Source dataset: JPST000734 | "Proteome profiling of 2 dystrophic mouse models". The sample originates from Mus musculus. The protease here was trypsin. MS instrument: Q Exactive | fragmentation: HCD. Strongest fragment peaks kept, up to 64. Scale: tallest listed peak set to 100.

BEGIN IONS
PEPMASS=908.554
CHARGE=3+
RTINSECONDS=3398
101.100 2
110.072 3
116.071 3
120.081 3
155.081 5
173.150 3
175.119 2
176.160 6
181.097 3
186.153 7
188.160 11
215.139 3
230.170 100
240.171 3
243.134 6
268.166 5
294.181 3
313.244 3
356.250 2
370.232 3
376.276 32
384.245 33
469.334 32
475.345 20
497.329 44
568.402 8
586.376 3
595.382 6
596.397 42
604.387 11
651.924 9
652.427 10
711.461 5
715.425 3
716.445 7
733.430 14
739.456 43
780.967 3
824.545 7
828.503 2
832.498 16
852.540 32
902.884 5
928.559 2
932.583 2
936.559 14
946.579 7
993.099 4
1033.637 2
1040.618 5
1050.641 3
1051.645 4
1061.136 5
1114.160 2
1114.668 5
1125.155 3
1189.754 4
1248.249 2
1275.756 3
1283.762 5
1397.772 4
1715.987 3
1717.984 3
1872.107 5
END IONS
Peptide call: (+229.16)-PGIVE(+14.02)LPTLEELK(+229.16)VEEVK(+229.16) [probable]
PTMs: a TMT 6/10/11-plex tag on the N-terminus, methylation on E5, a TMT 6/10/11-plex tag on K13 and a TMT 6/10/11-plex tag on K18
Molecular formula: C117[13C]12H218N23[15N]3O36
Explained intensity: 85%
What each peak is: 230.170 whole tag, 497.329 b3, 739.456 b5, 596.397 b4, 384.245 b2, 852.540 b6, 469.334 a3, 376.276 y1, 475.345 y2, 832.498 y5, 936.559 y12^2+, 733.430 y4, 604.387 y3, 652.427 y7^2+ M+1, 651.924 y7^2+, 568.402 a4, 946.579 b13^2+, 824.545 a6, 716.445 y8^2+, 595.382 y6^2+, 243.134 internal VE(+14.02), 1114.668 y15^2+ M+1, 1872.107 y12, 711.461 a5, 902.884 parent-NH3^3+, 993.099 y13^2+, 1189.754 y6, 1051.645 b8 M+1, 715.425 y4-H2O, 294.181 y3-NH3^2+, 215.139 internal TL, 586.376 y3-H2O, 780.967 y9^2+, 1125.155 b16^2+, 1050.641 b8, 828.503 y10-H2O^2+, 356.250 a2, 1114.160 y15^2+